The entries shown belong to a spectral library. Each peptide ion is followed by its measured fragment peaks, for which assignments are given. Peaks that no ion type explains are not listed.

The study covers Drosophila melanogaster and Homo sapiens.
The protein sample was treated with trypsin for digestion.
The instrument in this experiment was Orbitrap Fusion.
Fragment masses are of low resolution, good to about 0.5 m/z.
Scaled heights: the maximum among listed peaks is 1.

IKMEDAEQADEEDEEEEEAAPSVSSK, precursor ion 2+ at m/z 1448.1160
[129.12,0.200][y1-H2O] [147.13,0.063][y1] [242.24,0.060][b2] [321.13,0.337][y3] [373.12,0.159][b3]
[420.15,0.052][y4] [502.18,0.103][b4] [604.28,1.000][y6] [605.24,0.450][y6 13C] [617.16,0.142][b5]
[675.18,0.377][y7] [676.21,0.116][y7 13C] [688.24,0.093][b6] [746.34,0.183][y8] [747.23,0.074][y8 13C]
[818.27,0.049][y15²⁺]
Reliability: 99%

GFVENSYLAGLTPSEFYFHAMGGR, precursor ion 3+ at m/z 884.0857
[120.06,0.321][F immonium] [136.07,0.357][Y immonium] [175.07,0.242][y1] [177.12,0.198][a2] [187.05,0.210][b2-H2O]
[205.07,0.225][b2] [491.15,0.234][y5] [628.15,0.208][y6] [699.90,1.000][y12²⁺] [750.36,0.317][y13²⁺]
[775.38,0.192][y7] [835.37,0.356][y15²⁺] [870.68,0.236][y16²⁺] [927.50,0.276][y17²⁺] [938.39,0.265][y8]
[963.39,0.230][b9-H2O] [1100.70,0.372][y20-H2O²⁺]
Reliability: 99%